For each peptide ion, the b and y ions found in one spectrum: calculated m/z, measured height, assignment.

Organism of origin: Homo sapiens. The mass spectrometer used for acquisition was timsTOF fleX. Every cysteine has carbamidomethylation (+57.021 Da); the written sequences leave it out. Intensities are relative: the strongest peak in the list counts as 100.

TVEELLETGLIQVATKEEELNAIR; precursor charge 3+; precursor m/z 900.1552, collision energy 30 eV
288.203	42	y2
359.240	64	y3
459.209	30	b4
473.283	30	y4
551.299	31	y9²⁺
572.293	45	b5
586.367	25	y5
637.341	49	y11²⁺
685.377	37	b6
715.410	40	y6
807.446	46	y14²⁺
814.419	33	b7
844.452	25	y7
892.499	100	y16²⁺
915.467	28	b8
928.007	40	b17²⁺
943.023	71	y17²⁺
972.488	49	b9
1007.544	84	y18²⁺
1057.049	46	b19²⁺
1064.086	55	y19²⁺
1085.573	32	b10
1113.591	21	b20²⁺
1120.628	28	y20²⁺
1170.613	40	b21²⁺
1185.150	37	y21²⁺
1198.656	18	b11
1206.131	41	b22²⁺
1249.671	26	y22²⁺
1262.673	39	b23²⁺
1273.675	27	y11

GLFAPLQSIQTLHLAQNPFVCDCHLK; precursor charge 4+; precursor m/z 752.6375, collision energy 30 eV
318.181	36	b3
389.218	58	b4
588.270	100	y9²⁺
599.355	65	b6
645.292	65	y10²⁺
832.344	34	y6
859.983	51	b16²⁺
869.911	64	y14²⁺
931.412	68	y7
1078.481	65	y8
1141.064	100	y19²⁺
1175.534	36	y9
1289.577	51	y10

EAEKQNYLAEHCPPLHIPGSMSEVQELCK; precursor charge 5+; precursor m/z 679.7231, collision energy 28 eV
307.143	64	y2
330.130	71	b3
339.168	36	y5²⁺
388.702	81	y6²⁺
420.228	47	y3
432.198	100	b7²⁺
488.740	56	b8²⁺
549.270	44	y4
562.260	71	y9²⁺
677.329	93	y5
682.813	14	y12²⁺
737.325	55	b12²⁺
776.397	40	y6
905.440	35	y7
912.953	57	y16²⁺
959.449	33	b16²⁺
961.479	56	y17²⁺
992.472	24	y8
1015.991	45	b17²⁺
1210.064	38	y21²⁺

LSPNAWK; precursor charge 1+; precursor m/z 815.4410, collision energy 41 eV
333.192	67	y2
404.229	50	y3
412.219	87	b4
483.256	53	b5
615.325	51	y5
669.336	100	b6
702.357	43	y6

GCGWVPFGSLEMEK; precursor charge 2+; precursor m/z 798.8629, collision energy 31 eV
407.196	6	y3
461.160	20	b4
536.238	20	y4
560.229	100	b5
793.376	15	y7
804.350	15	b7
861.371	7	b8
940.444	13	y8
1037.497	51	y9
1136.566	15	y10
1321.570	15	b12
1322.645	16	y11
1379.666	15	y12

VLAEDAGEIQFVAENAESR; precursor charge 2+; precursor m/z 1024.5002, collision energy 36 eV
528.266	56	b5
576.274	100	y5
599.304	42	b6
705.316	21	y6
776.353	57	y7
875.422	28	y8
898.452	29	b9
1022.490	38	y9
1026.510	47	b10
1150.549	29	y10
1272.647	28	b12

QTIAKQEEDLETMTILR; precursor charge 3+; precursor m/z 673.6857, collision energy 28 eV
502.335	58	y4
633.375	53	y5
693.841	100	b12²⁺
734.423	56	y6
928.473	45	b8
945.996	60	y16²⁺
1477.720	49	y12